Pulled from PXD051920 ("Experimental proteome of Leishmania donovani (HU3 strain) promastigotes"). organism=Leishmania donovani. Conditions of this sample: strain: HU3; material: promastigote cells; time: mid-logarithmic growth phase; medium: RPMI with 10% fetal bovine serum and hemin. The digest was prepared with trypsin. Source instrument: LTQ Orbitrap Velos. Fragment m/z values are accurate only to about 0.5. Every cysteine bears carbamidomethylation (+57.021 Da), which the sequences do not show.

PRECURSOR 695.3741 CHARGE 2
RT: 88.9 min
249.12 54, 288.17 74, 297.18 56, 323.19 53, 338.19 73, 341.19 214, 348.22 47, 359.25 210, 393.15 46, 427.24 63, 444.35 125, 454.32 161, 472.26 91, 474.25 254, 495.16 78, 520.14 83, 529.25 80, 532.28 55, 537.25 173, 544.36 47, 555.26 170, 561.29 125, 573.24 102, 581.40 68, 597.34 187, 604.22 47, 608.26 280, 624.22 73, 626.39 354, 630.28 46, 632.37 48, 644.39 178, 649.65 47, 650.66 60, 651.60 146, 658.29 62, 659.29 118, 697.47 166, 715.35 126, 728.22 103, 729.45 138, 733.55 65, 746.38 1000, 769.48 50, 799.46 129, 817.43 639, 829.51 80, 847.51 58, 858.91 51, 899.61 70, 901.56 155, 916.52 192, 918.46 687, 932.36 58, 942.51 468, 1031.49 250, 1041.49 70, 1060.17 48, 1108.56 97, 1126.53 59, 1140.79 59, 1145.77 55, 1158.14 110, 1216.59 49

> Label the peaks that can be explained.
ion	m/z
y7	746.38
y9	918.46
y8	817.43
b7-H2O	626.39
y4	474.25
b11 or y10	1031.49
b4-H2O or y3-H2O	341.19
y3 or b4	359.25
b10	916.52
b7	644.39
b6-H2O	555.26
b8-H2O	697.47
b5-H2O	454.32
y7-NH3	729.45
y8-H2O	799.46
b8	715.35
y5	561.29
a5	444.35
b6	573.24
b5	472.26
b9	829.51
b3	288.17
y6-NH3	658.29
b12-H2O	1126.53
y5-NH3	544.36

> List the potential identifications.
SVTALTAANSDLAR (prob. 0.99)

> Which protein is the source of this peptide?
Uncharacterized protein (CGC21_3585, A0A3Q8IDU4), residues 410 to 423; the same sequence is also encoded elsewhere (other genes: 1).

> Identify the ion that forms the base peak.
m/z 746.38, ion y7, the last 7 residues (ANSDLAR), charge 1+.

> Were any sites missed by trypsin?
Missed sites: 0.

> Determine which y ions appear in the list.
y4, y5, y7, y8 and y9.